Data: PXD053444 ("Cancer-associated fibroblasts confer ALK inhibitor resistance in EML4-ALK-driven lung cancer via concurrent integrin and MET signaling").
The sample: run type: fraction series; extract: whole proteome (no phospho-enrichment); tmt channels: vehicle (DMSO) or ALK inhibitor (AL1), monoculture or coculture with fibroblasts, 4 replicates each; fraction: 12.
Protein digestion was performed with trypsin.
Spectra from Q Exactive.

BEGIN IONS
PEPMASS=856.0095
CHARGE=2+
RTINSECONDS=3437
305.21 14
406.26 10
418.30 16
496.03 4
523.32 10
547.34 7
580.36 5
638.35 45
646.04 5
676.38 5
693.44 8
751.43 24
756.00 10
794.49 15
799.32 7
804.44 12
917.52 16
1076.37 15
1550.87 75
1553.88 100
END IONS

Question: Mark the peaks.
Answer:
580.36 → y2
693.44 → y3
794.49 → y4
418.30 → b1
547.34 → b2
676.38 → b3
804.44 → b4
917.52 → b5

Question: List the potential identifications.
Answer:
1. [+304.2071]-IEEQLTLEK[+304.2071]: near certain, 99%

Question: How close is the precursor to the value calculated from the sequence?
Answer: Error -0.9 ppm vs. calculated m/z 856.0103.

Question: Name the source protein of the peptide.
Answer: Leukocyte elastase inhibitor (SERPINB1, P30740), residues 246 to 254.

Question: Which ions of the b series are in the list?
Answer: b1, b2, b3, b4 and b5.

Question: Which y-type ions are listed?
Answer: y2, y3 and y4.